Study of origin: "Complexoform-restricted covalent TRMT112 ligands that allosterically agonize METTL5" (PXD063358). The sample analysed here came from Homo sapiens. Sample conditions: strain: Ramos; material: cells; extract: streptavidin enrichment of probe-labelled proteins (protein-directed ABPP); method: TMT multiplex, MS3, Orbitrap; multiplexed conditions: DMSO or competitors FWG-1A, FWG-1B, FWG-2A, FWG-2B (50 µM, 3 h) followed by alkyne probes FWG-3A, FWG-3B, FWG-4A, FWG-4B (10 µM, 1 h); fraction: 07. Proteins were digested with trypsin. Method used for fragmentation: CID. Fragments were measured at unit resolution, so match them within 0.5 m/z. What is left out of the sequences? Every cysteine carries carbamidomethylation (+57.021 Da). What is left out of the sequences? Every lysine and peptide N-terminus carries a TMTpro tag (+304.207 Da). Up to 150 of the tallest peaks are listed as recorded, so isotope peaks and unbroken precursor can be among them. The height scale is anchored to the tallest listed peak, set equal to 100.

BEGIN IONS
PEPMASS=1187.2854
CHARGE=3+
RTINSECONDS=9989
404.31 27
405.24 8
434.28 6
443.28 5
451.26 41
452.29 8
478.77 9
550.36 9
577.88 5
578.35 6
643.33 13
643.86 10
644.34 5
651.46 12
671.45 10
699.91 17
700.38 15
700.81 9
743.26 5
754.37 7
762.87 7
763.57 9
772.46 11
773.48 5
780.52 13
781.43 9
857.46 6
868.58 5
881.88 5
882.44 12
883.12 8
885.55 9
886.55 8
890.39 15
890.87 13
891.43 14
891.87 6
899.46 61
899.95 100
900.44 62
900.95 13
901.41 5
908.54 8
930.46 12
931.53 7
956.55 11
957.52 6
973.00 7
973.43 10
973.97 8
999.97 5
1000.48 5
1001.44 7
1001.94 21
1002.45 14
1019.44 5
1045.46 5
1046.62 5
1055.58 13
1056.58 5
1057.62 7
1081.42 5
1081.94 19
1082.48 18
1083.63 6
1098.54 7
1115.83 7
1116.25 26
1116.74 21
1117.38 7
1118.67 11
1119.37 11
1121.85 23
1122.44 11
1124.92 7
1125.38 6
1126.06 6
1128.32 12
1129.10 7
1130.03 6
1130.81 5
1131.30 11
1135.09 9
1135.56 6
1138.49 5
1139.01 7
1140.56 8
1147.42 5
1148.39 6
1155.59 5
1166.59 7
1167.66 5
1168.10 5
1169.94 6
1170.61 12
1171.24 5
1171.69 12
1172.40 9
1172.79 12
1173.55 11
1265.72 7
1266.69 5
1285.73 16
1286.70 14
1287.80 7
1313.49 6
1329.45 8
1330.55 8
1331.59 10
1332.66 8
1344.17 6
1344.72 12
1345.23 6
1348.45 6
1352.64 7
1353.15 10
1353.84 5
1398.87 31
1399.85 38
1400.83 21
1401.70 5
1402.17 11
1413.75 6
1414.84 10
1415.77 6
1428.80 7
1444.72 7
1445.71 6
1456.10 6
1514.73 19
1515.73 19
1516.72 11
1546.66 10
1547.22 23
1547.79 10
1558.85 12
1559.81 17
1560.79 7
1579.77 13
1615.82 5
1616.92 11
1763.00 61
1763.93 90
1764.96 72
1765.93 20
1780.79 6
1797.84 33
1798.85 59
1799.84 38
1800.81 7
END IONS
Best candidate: VPGITIATDIICGFPGETDQDFQETVK
ID confidence: 99%
Modified residues: only the fixed ones; Theoretical neutral mass: 3558.8413 Da; Precursor error: -1.9 ppm; Matched intensity: 28%; Cleavages seen: 21 of 26; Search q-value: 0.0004; Protein's organism: Homo sapiens; Precursor neutral mass: 3558.834 Da; Residues whose order the peaks leave open: P2-I4, D9-I10, G16-E17, D19-Q20
Ions assigned:
404.31  b1
405.24  b1 isotope
434.28  y1-NH3
451.26  y1
452.29  y1 isotope
550.36  y2
651.46  y3
671.45  b4
772.46  b5
773.48  b5 isotope
780.52  y4
882.44  b14^2+
885.55  b6
899.46  y13^2+
908.54  y5
930.46  b15^2+
956.55  b7
957.52  b7 isotope
973.43  y14^2+
1001.94  y15^2+
1055.58  y6
1056.58  y6 isotope
1057.62  b8
1170.61  y7
1285.73  b10
1286.70  b10 isotope
1398.87  b11
1413.75  y9
1514.73  y10
1515.73  y10 isotope
1558.85  b12
1615.82  b13
1763.00  b14
1797.84  y13